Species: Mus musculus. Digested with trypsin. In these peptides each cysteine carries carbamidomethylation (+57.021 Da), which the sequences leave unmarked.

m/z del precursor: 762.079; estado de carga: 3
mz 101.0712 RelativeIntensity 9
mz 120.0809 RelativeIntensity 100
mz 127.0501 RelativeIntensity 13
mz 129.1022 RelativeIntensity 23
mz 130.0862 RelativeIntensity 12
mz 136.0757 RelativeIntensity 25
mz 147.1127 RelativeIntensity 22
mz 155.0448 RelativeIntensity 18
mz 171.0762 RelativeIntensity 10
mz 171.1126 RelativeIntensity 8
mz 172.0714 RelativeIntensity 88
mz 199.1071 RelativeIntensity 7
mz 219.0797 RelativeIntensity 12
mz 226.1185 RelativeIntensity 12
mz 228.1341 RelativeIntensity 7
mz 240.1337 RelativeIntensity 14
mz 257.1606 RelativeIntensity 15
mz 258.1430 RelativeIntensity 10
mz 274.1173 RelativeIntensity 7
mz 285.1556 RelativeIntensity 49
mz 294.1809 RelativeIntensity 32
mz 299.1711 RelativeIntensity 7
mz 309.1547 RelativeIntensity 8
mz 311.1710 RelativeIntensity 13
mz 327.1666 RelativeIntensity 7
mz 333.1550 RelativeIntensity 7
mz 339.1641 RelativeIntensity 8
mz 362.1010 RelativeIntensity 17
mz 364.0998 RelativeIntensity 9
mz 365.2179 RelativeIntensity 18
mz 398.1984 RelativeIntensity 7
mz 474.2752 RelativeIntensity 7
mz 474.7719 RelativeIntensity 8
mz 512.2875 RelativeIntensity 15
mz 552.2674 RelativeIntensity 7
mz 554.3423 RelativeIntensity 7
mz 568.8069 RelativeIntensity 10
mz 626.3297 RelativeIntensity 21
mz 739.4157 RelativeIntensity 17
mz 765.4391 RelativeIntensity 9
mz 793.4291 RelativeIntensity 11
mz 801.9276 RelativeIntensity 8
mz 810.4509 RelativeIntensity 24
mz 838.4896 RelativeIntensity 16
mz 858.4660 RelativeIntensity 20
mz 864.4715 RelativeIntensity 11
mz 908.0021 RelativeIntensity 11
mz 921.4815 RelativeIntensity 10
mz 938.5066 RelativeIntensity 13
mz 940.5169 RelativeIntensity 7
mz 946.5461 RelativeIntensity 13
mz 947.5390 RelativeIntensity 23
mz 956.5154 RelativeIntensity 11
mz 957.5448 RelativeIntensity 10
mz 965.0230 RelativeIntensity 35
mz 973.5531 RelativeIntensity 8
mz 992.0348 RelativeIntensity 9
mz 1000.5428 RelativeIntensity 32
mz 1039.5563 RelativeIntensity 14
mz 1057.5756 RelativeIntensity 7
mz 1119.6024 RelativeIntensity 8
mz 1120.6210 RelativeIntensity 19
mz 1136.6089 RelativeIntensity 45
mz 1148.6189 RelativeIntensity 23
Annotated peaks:
ion	m/z
y1 +K	147.1127
y2 +F	294.1809
y3 +A	365.2179
y4 +F	512.2875
y5 +N	626.3297
y6 +L	739.4157
y7 +A	810.4509
y8 +Q	938.5066
y9 +T	1039.5563
y10 +P	1136.6089
y10^2	568.8069
y13^2 +RYF	801.9276
y14^2 +I	858.4660
y15^2 +V	908.0021
y16^2 +N	965.0230
y17^2 +A	1000.5428
b2 +GN	172.0714
b3 +L	285.1556
b8	838.4896
b10 +YF	1148.6189
y1-H2O	129.1022
y1-NH3	130.0862
y7-NH3	793.4291
y8-NH3	921.4815
y16-NH3^2	956.5154
y17-NH3^2	992.0348
b2-NH3	155.0448
b4-NH3	339.1641
a3	257.1606
a10	1120.6210
internal PT-CO	171.1126
internal PT	199.1071
internal NL	228.1341
internal NLA	299.1711
internal PTQ-H2O	309.1547
internal PTQ	327.1666
internal NFA	333.1550
imm Q	101.0712
imm F	120.0809
imm Y	136.0757
Assignment: GNLANVIRYFPTQALNFAFK
Estimated probability: 99%
Next best: -
Modifications: none | Calculated monoisotopic mass: 2283.2164 Da | Precursor neutral mass: 2283.215 Da | Order taken from the database: G1-N2, Y9-F10